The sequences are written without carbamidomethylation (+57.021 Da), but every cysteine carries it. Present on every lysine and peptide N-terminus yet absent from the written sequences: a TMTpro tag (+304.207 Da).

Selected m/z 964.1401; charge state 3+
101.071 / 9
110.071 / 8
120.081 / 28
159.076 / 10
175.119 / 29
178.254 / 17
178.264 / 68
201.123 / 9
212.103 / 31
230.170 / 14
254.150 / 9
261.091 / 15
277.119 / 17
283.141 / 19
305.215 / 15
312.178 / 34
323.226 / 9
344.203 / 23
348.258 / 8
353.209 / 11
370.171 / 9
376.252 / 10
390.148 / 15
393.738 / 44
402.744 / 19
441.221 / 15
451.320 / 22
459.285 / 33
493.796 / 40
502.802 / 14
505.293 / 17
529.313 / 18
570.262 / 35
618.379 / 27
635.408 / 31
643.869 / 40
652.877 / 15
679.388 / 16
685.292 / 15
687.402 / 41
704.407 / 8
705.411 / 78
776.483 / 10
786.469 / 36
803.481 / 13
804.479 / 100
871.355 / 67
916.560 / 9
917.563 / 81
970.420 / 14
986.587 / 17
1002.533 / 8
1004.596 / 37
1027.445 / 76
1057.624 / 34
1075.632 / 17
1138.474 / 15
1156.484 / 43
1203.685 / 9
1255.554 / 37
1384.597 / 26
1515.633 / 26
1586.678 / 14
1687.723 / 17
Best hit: AELSVLSAQTAMEVEGVGEDEEHR
Confidence: firm, 99%
Next best: -
Modified residues: only the fixed ones
Error: -0.1 ppm
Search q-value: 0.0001
Source protein: Striated muscle-specific serine/threonine-protein kinase (Speg, Q62407)
Position in protein: 1575-1598
Species: Mus musculus
Peak identities: imm(Q) at 101.07, imm(H) at 110.07, internal SA at 159.08, y1 at 175.12, internal LS at 201.12, internal ME at 261.09, y4-NH3 2+ at 277.12, tag ion at 305.22, y2 at 312.18, a1 at 348.26, b1 at 376.25, y3 at 441.22, b2 at 505.29, y4 at 570.26, b3 at 618.38, y5 at 685.29, b4-H2O at 687.40, b4 at 705.41, a5 at 776.48, b5-H2O at 786.47, b5 at 804.48, y7 at 871.36, b6 at 917.56, y8 at 970.42, b7-H2O at 986.59, b7 at 1004.60, y9 at 1027.45, b8-H2O at 1057.62, b8 at 1075.63, y10-H2O at 1138.47, y10 at 1156.48, b9 at 1203.69, y11 at 1255.55, y12 at 1384.60, y13 at 1515.63, y14 at 1586.68, y15 at 1687.72

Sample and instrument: The origin of the sample is Mus musculus. Conditions of this sample: material: heart. Proteins were subjected to digestion with trypsin. MS2 spectra: HCD, acquired on Orbitrap Fusion Lumos.